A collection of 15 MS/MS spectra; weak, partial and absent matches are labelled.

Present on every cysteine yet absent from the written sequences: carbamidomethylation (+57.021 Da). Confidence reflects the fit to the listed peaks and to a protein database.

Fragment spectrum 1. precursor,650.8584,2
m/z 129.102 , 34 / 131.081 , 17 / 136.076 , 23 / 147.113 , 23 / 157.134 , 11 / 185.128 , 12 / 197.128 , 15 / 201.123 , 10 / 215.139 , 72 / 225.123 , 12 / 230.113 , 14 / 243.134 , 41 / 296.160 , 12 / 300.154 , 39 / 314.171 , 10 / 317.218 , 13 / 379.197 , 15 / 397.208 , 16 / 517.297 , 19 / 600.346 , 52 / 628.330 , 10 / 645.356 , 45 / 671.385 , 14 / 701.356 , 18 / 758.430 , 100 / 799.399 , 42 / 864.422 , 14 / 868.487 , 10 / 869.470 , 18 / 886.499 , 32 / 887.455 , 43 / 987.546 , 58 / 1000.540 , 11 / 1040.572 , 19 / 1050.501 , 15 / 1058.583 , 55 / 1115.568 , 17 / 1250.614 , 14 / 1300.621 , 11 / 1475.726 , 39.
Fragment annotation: y1 +K 147.113 | y3 +AV 317.218 | y5 +AE 517.297 | y6 +Q 645.356 | y8 +QI 886.499 | y9 +T 987.546 | y10 +A 1058.583 | b2 +EL 243.134 | b3 +A 314.171 | y1-H2O 129.102 | y6-NH3 628.330 | y8-H2O 868.487 | y8-NH3 869.470 | y10-H2O 1040.572 | b2-H2O 225.123 | b3-H2O 296.160 | b4-H2O 397.208 | a2 215.139 | internal LA-CO 157.134 | internal LA 185.128 | internal TQ 230.113 | internal EAV 300.154
Candidate peptides:
1) ELATQIQAEAVK, probability 99%
Precursor neutral mass: 1299.702 Da

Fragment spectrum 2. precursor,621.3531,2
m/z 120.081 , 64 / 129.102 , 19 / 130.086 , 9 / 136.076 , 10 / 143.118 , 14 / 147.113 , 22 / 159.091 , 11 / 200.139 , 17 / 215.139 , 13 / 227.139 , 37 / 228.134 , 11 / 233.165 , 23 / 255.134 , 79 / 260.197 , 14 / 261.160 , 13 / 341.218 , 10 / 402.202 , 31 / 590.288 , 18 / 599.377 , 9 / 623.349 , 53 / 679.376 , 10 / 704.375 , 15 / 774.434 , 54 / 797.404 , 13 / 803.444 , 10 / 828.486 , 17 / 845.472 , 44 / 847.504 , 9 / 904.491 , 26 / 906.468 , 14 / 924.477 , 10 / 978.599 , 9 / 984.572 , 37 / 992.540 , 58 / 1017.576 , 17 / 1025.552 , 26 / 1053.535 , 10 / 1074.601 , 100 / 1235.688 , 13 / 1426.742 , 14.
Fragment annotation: none made
Candidate peptides: unidentified
Precursor neutral mass: 1240.692 Da

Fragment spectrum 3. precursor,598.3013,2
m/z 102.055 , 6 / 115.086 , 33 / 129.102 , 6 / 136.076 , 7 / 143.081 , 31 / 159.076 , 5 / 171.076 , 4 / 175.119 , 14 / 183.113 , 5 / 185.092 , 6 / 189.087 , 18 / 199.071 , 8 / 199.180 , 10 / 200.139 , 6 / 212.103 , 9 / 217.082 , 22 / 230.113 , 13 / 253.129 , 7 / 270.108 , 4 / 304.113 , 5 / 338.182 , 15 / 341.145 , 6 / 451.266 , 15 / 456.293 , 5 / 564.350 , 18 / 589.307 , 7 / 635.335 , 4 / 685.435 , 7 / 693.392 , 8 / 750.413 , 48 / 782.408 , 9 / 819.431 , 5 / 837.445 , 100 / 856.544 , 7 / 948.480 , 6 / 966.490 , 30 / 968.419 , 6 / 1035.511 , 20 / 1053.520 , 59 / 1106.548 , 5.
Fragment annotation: none made
Candidate peptides: no peptide assigned
Precursor neutral mass: 1194.588 Da

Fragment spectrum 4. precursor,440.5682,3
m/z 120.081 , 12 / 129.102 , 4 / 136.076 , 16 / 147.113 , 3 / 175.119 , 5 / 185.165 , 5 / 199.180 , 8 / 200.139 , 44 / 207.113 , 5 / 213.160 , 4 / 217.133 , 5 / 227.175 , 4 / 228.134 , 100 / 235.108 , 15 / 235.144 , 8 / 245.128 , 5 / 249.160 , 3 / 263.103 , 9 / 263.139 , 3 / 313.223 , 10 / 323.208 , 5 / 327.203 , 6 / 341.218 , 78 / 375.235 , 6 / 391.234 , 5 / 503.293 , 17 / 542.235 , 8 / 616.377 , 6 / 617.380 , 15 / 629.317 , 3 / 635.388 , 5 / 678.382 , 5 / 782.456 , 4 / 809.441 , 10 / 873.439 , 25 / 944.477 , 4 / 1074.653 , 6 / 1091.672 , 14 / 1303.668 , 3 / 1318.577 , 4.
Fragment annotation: y1 +R 175.119 | y5 629.317 | y7 +PF 873.439 | y8 +A 944.477 | b2 +VY 263.139 | y7-CH4SO 809.441 | b2-H2O 245.128 | a2 235.144 | imm F 120.081 | imm Y 136.076
Candidate peptides:
1) VYLAPFLHGM[+15.9949]R, probability 55%
Precursor neutral mass: 1318.683 Da

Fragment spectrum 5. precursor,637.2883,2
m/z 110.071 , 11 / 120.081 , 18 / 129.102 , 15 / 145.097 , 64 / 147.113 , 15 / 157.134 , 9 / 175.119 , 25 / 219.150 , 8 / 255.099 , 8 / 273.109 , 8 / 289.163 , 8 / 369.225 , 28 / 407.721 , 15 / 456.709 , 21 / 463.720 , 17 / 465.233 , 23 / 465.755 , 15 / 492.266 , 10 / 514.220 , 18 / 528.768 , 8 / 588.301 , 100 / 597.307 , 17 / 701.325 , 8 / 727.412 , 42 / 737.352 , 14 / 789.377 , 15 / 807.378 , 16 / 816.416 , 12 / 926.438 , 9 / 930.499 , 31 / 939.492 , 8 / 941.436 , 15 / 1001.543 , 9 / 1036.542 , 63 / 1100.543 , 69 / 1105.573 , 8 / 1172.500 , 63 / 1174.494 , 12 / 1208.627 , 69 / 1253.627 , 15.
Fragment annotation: y1 +K 147.113 | y6 737.352 | y8 +GF 941.436 | y1-H2O 129.102 | imm F 120.081
Candidate peptides:
1) SSSAGFSDQM[+15.9949]LK, probability 60%
Precursor neutral mass: 1272.562 Da

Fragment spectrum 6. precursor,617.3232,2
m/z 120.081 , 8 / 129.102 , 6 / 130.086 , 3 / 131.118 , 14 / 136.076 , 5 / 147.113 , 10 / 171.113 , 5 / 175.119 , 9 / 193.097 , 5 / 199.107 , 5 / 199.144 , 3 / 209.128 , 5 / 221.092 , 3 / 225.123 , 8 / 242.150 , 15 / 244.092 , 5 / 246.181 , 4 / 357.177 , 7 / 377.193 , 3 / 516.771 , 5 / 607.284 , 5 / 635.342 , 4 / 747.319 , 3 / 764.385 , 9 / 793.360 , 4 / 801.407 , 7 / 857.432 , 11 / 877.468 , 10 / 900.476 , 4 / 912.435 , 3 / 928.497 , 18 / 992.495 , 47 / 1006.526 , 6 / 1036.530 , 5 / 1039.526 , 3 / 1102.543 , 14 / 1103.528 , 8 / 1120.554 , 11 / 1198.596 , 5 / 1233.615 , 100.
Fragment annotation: y1 +K 147.113 | y2 +V 246.181 | y5 +M[+15.9949]EL 635.342 | y6 +E 764.385 | y7 +L 877.468 | y8 +D 992.495 | y9 +Q 1120.554 | b2 +IQ 242.150 | b3 +D 357.177 | y1-H2O 129.102 | y1-NH3 130.086 | y8-CH4SO 928.497 | y9-H2O 1102.543 | y9-NH3 1103.528 | b2-NH3 225.123
Candidate peptides:
1) IQDLEM[+15.9949]ELVK, probability 99%
Precursor neutral mass: 1232.632 Da

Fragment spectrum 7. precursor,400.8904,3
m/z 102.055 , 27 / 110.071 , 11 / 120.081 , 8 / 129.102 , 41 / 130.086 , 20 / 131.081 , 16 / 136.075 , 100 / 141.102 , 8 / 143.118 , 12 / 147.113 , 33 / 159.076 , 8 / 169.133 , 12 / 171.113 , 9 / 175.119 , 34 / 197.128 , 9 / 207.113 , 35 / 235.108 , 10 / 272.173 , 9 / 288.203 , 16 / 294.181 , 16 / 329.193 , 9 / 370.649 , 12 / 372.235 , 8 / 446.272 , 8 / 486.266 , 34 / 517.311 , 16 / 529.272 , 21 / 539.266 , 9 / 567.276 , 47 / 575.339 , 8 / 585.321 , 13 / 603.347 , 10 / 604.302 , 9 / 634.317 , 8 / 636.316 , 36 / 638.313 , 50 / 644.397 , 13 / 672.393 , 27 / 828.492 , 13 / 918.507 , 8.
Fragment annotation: none made
Candidate peptides: unidentified
Precursor neutral mass: 1199.649 Da

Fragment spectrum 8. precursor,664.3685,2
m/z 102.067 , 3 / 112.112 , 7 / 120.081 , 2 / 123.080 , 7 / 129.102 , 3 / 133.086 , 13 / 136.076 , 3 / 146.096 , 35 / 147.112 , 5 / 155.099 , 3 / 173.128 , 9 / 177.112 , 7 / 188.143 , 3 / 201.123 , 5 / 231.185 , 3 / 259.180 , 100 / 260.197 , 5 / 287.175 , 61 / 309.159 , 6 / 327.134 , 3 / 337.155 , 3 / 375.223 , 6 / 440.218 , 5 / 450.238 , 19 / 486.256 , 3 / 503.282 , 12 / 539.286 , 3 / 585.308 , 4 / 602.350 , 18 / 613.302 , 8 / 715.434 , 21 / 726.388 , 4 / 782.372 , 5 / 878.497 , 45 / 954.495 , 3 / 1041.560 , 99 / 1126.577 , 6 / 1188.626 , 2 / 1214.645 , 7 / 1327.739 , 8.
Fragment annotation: none made
Candidate peptides: not identified
Precursor neutral mass: 1326.722 Da

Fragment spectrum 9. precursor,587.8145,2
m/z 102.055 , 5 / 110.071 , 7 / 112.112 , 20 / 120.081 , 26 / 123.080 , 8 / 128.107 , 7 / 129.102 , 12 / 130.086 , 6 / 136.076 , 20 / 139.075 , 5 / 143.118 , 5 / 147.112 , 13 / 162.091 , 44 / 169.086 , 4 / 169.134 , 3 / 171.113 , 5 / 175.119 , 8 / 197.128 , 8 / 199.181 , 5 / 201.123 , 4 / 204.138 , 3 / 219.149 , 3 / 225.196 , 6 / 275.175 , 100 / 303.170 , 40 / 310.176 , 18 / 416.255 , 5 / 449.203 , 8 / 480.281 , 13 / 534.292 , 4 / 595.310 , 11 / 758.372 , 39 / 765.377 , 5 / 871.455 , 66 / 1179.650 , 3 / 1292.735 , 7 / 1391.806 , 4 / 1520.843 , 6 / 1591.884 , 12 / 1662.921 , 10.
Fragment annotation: none made
Candidate peptides: unidentified
Precursor neutral mass: 1173.614 Da

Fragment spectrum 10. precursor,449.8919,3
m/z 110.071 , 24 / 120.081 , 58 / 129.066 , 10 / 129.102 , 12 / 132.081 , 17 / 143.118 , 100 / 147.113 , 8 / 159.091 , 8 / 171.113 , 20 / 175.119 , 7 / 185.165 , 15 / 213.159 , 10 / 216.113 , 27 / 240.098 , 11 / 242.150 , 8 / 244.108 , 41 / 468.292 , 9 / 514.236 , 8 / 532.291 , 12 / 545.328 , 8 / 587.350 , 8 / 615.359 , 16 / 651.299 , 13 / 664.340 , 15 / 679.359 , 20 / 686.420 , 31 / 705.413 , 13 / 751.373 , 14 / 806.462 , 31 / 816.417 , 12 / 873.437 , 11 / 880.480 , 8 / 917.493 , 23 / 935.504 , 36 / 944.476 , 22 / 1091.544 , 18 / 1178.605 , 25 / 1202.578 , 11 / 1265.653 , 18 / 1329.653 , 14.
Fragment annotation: y1 +R 175.119 | y6 615.359 | y10 1091.544 | y12-NH3 1202.578 | b3-NH3 240.098 | imm H 110.071
Candidate peptides:
1) QGAHHSDGLRGGR, probability 70%
Precursor neutral mass: 1346.654 Da

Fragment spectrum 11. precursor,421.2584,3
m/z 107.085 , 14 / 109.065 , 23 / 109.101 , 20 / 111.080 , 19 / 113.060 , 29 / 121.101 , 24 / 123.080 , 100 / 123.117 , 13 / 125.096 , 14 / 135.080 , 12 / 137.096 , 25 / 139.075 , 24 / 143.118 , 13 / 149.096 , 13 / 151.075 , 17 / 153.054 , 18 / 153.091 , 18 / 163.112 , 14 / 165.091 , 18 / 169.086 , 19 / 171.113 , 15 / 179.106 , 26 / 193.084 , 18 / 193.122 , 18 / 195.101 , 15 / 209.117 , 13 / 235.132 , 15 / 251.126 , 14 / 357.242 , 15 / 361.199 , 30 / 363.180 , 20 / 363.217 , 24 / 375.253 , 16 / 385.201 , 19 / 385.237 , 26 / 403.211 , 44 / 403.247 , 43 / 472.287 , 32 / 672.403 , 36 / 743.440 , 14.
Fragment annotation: none made
Candidate peptides: unidentified
Precursor neutral mass: 1260.753 Da

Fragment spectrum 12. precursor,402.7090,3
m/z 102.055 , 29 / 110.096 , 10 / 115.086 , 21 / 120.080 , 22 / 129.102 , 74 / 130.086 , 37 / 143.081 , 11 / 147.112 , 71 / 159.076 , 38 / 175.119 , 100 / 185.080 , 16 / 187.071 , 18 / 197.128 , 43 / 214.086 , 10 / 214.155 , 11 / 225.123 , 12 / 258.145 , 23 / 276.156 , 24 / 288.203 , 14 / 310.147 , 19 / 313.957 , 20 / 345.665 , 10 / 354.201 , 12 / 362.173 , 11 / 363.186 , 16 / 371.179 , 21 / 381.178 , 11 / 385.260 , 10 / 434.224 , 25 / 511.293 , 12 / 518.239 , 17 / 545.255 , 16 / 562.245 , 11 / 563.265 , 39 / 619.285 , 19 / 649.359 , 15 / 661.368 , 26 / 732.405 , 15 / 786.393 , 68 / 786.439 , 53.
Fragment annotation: none made
Candidate peptides: none found
Precursor neutral mass: 1205.105 Da

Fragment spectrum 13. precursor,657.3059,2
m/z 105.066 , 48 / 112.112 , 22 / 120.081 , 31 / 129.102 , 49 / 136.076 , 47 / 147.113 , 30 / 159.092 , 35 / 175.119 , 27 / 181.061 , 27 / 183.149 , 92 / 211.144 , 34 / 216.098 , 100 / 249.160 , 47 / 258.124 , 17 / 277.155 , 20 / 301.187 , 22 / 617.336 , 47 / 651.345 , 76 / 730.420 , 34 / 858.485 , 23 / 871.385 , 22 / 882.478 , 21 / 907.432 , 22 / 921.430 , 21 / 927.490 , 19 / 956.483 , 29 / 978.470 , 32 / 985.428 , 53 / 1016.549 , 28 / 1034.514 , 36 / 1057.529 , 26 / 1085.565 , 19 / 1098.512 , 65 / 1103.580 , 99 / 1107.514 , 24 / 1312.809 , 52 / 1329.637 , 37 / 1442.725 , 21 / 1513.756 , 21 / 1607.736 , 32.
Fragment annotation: y1 +K 147.113 | y7 871.385 | y8 +N 985.428 | y9 +L 1098.512 | b2 +SQ 216.098 | y1-H2O 129.102 | y2-NH3 277.155 | y8-CH4SO 921.430 | y9-CH4SO 1034.514 | a3 301.187 | imm F 120.081
Candidate peptides:
1) SQLNDVM[+15.9949]SEFK, probability 90%
Precursor neutral mass: 1312.597 Da

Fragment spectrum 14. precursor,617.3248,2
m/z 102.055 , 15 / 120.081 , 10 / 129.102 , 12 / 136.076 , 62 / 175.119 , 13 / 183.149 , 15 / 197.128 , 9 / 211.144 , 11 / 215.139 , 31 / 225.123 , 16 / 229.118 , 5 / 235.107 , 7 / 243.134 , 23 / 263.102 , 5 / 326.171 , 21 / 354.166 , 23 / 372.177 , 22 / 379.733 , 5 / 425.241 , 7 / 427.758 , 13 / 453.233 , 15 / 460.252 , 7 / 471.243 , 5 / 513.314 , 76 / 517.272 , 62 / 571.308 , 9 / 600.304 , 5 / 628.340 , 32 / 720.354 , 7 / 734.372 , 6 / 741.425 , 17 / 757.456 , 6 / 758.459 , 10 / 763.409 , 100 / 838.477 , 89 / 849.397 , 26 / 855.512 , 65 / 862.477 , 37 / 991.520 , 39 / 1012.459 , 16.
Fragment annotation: y1 +R 175.119 | y4 +GLD 460.252 | y5 +G 517.272 | y7 +FV 763.409 | y8 +V 862.477 | y9 +E 991.520 | b2 +EL 243.134 | b3 +E 372.177 | b4 +V 471.243 | b2-H2O 225.123 | b3-H2O 354.166 | b4-H2O 453.233 | b5-H2O 600.304 | a1 102.055 | a2 215.139 | internal EV 229.118 | imm F 120.081
Candidate peptides:
1) ELEVFVGGLDR, probability 90%
Precursor neutral mass: 1232.635 Da

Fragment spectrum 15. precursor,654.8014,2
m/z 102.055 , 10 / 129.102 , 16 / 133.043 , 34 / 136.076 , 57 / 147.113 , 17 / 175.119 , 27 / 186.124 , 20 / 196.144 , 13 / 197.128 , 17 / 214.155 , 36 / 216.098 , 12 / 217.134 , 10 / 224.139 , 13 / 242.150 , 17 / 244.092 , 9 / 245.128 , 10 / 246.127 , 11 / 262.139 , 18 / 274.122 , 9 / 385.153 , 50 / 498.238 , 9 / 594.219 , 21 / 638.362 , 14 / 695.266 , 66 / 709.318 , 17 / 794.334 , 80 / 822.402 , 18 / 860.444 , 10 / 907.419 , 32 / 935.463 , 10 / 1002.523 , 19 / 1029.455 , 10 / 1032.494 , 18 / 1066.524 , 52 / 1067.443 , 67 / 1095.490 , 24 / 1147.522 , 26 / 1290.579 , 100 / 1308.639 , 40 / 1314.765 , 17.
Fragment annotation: y1 +K 147.113 | y2 +D 262.139 | y5 +CGD 594.219 | y6 +T 695.266 | y7 +V 794.334 | y8 +I 907.419 | y9 +C 1067.443 | b2 +QL 242.150 | y1-H2O 129.102 | b2-H2O 224.139 | b3-NH3 385.153 | b4-NH3 498.238 | b9-H2O 1029.455 | a2 214.155 | internal LC-CO 246.127 | internal LC 274.122 | imm C(cam) 133.043
Candidate peptides:
1) QLCIVTCGDDK, probability 99%
Precursor neutral mass: 1307.588 Da

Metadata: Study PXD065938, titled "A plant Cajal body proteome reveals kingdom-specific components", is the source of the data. The sample was sourced from Nicotiana benthamiana. Formaldehyde-fixed leaves; FANS then FAPS of CoilinA-GFP particles, ultracentrifugation; or TurboID biotin labelling with streptavidin enrichment. SDS-PAGE in-gel digestion, C18 StageTips; nanoLC-MS/MS on Exploris 480 (top20 HCD) or Q Exactive HF (top7). Proteins were subjected to digestion with trypsin. These are deconvoluted peaks, so an ion of higher charge, the precursor included, can appear at its 1+ m/z.